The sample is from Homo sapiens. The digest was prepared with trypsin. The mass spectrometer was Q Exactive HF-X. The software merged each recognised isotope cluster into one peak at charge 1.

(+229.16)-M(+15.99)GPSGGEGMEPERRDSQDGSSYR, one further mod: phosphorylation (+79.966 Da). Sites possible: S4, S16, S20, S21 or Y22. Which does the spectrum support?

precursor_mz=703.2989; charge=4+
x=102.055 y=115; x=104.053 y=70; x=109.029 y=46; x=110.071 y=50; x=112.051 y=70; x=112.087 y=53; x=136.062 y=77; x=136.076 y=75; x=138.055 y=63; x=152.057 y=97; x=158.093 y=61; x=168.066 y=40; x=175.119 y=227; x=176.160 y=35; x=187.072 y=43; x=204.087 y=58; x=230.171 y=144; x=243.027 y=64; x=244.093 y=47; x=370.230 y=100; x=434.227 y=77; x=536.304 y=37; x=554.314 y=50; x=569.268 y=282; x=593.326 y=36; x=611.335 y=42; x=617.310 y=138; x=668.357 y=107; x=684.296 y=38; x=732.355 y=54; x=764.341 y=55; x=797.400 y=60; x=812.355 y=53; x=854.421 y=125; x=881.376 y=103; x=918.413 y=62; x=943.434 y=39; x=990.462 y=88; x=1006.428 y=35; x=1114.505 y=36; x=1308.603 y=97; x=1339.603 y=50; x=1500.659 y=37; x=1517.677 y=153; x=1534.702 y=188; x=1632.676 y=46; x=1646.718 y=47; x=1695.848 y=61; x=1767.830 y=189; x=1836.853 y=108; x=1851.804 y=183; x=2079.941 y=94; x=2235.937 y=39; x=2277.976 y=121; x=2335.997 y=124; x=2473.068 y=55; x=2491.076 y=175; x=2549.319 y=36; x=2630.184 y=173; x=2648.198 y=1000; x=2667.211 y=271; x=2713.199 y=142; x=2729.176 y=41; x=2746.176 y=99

Take y5 at 569.268, y6 at 684.296 and y7 at 812.355: this evidence fits S16 and not S20. The assignment to S16 agrees with y5 at 569.268, y6 at 684.296 and y7 at 812.355, while the assignment to S21 does not. The modification must be on S16, not on Y22, to fit y5 at 569.268, y6 at 684.296 and y7 at 812.355. The answer is S16, corresponding to (+229.16)-M(+15.99)GPSGGEGMEPERRDS(+79.97)QDGSSYR.

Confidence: 99%
Ion assignments: 175.119: y1, 569.268: y5, 684.296: y6, 812.355: y7, 1632.676: y13, 434.227: b2, 732.355: b6, 918.413: b8, 158.093: y1-NH3, 1308.603: y11-H3PO4, 1534.702: y13-H3PO4, 1851.804: y16-H3PO4, 2335.997: y22-H3PO4, 370.230: b2-CH4SO, 554.314: b4-CH4SO, 611.335: b5-CH4SO, 668.357: b6-CH4SO, 797.400: b7-CH4SO, 854.421: b8-CH4SO, 1114.505: b10-CH4SO, 1767.830: b15-CH4SO, 244.093: int(GGE), 102.055: immonium E, 104.053: immonium M, 112.087: immonium R-NH3, 136.076: immonium Y, 230.171: tag ion